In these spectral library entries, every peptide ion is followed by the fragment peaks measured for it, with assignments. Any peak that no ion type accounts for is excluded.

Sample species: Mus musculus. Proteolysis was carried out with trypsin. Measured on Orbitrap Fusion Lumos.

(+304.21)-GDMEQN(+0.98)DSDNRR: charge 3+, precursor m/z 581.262
<peaks>
  158.092   162 <y1-NH3>
  166.114   386 <y2 2+>
  175.119   999 <y1>
  214.622   98 <y3-NH3 2+>
  223.135   384 <y3 2+>
  305.214   188 <whole tag>
  314.193   91 <y2-NH3>
  324.164   462 <y5 2+>
  331.220   180 <y2>
  428.236   184 <y3-NH3>
  439.191   148 <y7 2+>
  477.263   962 <b2>
  503.221   97 <y8 2+>
  608.303   401 <b3>
  630.295   179 <y5-NH3>
  709.350   145 <a4>
  737.345   373 <b4>
  745.322   108 <y6-NH3>
  762.348   434 <y6>
  860.349   155 <y7-NH3>
  980.429   109 <b6>
  988.407   204 <y8-NH3>
  1265.515   406 <y10>
  1741.773   275 <prec>
</peaks>
Chance of being right: 0.99

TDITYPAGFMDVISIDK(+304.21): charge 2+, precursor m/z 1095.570
<peaks>
  120.080   178 <imm(F)>
  136.075   319 <imm(Y)>
  141.102   102 <int. PA-CO>
  169.097   189 <int. PA>
  189.087   158 <a2>
  197.128   297 <int. IT-H2O>
  201.123   145 <int. IS>
  205.097   63 <int. GF>
  215.138   210 <int. IT>
  217.081   628 <b2>
  226.118   327 <int. PAG>
  229.118   71 <int. DI>
  237.123   266 <int. TY-CO>
  247.107   180 <int. TY-H2O>
  261.122   114 <int. YP>
  265.117   133 <int. TY>
  276.134   64 <int. AGF>
  305.214   330 <whole tag>
  312.155   332 <b3-H2O>
  330.166   184 <b3>
  373.187   368 <int. PAGF>
  394.142   82 <int. FMD>
  413.202   421 <b4-H2O>
  431.212   122 <b4>
  451.319   999 <y1>
  504.227   138 <int. PAGFM>
  566.346   598 <y2>
  619.254   697 <int. PAGFMD>
  679.430   307 <y3>
  766.461   870 <y4>
  879.546   537 <y5>
  978.611   94 <y6>
  1093.640   157 <y7>
</peaks>
Chance of being right: 0.99